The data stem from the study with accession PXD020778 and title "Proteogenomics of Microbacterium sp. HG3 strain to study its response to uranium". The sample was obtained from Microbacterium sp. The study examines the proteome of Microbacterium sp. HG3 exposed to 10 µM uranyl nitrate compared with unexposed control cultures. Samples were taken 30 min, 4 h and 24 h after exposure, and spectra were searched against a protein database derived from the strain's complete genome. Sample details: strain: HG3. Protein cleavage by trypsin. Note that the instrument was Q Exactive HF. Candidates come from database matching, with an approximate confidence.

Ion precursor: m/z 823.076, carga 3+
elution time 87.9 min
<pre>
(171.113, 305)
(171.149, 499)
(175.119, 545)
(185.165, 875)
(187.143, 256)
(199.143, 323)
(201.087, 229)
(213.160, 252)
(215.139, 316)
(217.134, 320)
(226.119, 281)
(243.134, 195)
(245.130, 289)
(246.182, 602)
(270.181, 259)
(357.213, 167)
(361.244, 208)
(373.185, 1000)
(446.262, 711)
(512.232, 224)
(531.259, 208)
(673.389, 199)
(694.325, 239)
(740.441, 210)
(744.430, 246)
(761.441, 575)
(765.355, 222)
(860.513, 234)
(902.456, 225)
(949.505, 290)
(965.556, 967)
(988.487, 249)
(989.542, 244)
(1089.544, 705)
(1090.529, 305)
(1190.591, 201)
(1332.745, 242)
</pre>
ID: LVPFQSAYAGGWTTDEAQVAEVK
Confidence: 90%
Mods: none; Calculated mass: 2466.2067 Da; Source protein: Cell division protein FtsK (MLI01_16240, A0A4Y4B7H6); Protein positions: 914-936; Precursor neutral mass: 2466.206 Da; Stretches of unproven order: L1-V2, P3-W12, T14-E16, Q18-V19, A20-E21, V22-K23
What each peak is:
ion	m/z
PFQ internal	373.185
a2	185.165
y4	446.262
y10	1089.544
y2	246.182
b2	213.160
y7	744.430
PFQSAY internal	694.325
PFQSA internal	531.259
y11	1190.591
y6	673.389
y3-H2O	357.213